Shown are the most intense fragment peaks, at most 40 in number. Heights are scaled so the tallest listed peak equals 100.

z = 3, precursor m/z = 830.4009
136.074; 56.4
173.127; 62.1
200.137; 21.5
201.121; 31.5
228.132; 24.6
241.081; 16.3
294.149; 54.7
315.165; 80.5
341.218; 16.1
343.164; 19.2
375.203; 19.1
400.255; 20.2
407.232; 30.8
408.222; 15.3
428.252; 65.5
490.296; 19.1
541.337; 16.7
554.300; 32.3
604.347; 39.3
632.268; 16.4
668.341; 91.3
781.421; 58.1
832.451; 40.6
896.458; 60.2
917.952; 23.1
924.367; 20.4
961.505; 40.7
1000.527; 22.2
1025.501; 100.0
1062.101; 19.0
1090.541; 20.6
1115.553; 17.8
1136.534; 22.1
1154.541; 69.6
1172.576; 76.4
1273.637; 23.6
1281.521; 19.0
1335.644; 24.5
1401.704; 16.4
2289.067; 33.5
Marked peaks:
| m/z | ion |
|---|---|
| 294.15 | y2+ +M[Oxidation]K |
| 407.23 | y3+ +L |
| 554.30 | y4+ +F |
| 668.34 | y5+ +N |
| 781.42 | y6+ +I |
| 896.46 | y7+ +D |
| 1025.50 | y8+ +E |
| 1154.54 | y9+ +E |
| 2289.07 | y19+ |
| 201.12 | b2+ +SI |
| 315.17 | b3+ +N |
| 428.25 | b4+ +L |
| 541.34 | b5+ +L |
| 1000.53 | b9+ |
| 1115.55 | b10+ +D |
| 1172.58 | b11+ +G |
| 1335.64 | b12+ +Y |
| 604.35 | y5-CH4SO+ |
| 832.45 | y7-CH4SO+ |
| 1090.54 | y9-CH4SO+ |
| 1136.53 | y9-H2O+ |
| 173.13 | a2+ |
| 400.26 | a4+ |
| 341.22 | internal INL |
| 343.16 | internal DIN |
| 375.20 | internal INF |
| 136.07 | immonium Y |
Best match: SINLLKSEDDGYEEDINFLM[Oxidation]K (prob. 0.90)
Molecular formula: C108H169N25O40S
Mass error: +5.2 ppm
Share of listed intensity explained: 81%
Backbone bonds with an ion: 15 of 20
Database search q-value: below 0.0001
Neutral mass: 2488.181 Da
Order not shown by the fragments: S1-I2, K6-D9, M20-K21

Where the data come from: Biological source: Sus scrofa domesticus. Sperm pellets extracted in urea/thiourea/CHAPS buffer, cleaned by 1D SDS-PAGE, in-gel trypsin digestion; nanoLC C18 180 min gradient on TripleTOF 5600, data-dependent acquisition for the spectral library and SWATH for quantification. The sample: material: spermatozoa. Proteins were cut into peptides with trypsin. Spectra from TripleTOF 5600.